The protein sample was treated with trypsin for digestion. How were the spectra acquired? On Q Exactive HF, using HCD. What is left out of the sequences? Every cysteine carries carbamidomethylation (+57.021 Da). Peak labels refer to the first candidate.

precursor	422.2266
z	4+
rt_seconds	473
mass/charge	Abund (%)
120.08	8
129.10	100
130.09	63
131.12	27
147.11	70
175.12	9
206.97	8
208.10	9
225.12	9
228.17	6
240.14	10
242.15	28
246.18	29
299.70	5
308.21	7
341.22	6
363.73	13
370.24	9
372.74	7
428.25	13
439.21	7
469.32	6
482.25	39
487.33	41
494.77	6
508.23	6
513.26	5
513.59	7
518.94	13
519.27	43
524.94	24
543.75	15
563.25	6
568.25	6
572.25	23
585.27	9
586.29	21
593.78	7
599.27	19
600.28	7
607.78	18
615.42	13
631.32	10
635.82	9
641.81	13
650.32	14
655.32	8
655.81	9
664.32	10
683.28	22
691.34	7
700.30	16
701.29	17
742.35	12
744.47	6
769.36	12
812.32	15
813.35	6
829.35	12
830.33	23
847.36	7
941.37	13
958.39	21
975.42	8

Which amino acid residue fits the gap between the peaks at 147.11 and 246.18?
The separation is 99.07, consistent with valine (V) at residue mass 99.07.

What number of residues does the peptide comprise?
15 residues.

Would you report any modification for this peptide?
No.

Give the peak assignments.
y1-18	129.10
y1-17	130.09
y1	147.11
b2-17	225.12
y2-18	228.17
b2	242.15
y2	246.18
y6-17^2	299.70
y6^2	308.21
int GAIV	341.22
y7-18^2	363.73
int KGAI	370.24
y7^2	372.74
y8-18^2	428.25
y13^3	482.25
y5	487.33
y9^2	494.77
y14^3	524.94
b10^2	600.28
y6	615.42
b12-18^2	655.32
b12-18^2 13C	655.81
b12^2	664.32
y7	744.47

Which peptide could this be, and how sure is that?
{"LQGRNEDEEKGAIVK": "99%"}

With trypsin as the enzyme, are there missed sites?
2: after R4 and K10.

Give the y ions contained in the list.
y1, y2, y5, y6, y7, y9, y13 and y14.

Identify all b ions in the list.
b2, b10 and b12.